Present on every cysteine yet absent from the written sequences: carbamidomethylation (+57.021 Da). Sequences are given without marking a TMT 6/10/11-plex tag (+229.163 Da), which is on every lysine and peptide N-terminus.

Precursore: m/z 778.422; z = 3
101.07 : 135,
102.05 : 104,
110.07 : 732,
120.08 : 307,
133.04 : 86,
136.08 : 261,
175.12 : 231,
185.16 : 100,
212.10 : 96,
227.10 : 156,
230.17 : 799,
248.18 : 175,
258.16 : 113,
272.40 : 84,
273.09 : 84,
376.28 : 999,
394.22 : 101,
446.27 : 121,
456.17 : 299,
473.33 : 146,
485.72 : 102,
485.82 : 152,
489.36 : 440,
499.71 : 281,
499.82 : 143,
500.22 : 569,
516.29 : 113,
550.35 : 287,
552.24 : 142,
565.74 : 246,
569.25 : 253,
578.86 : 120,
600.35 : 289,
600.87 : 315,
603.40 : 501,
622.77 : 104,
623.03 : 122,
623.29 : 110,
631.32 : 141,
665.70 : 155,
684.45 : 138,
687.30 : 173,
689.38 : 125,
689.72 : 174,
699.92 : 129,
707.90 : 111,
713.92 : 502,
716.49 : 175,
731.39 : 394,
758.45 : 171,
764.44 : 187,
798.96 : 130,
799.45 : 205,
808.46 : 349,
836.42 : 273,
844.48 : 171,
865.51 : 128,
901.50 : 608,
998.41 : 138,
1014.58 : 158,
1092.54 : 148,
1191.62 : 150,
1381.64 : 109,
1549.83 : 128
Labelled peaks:
m/z 175.12: y1 +R
m/z 446.27: y4 +VAT
m/z 836.42: y7 +FQD
m/z 1092.54: y9 +QQ
m/z 1191.62: y10 +V
m/z 600.35: b3 +ELQ
m/z 731.39: b4 +M
m/z 844.48: b5 +L
m/z 901.50: b6 +G
m/z 1014.58: b7 +L
m/z 258.16: y2-H2O
m/z 101.07: imm Q
m/z 102.05: imm E
m/z 120.08: imm F
m/z 230.17: intact tag
Leading candidate: ELQMLGLQVQQFQDVATR
Chance of being right: 0.99
Modified residues: only the fixed ones
Formula: C99[13C]4H170N27[15N]O31S
Protein match: Spectrin beta chain (SPTB, A0ABI8ABE0)
Protein positions: 1844-1861
Taxon: Felis catus
Precursor neutral mass: 2332.244 Da
Residues the ladder does not order: E1-Q3, F12-D14, V15-T17

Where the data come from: Material from Felis catus was analysed. Experimental condition: material: kidney cortex. Proteolytic enzyme: trypsin. Instrument = Orbitrap Fusion Lumos.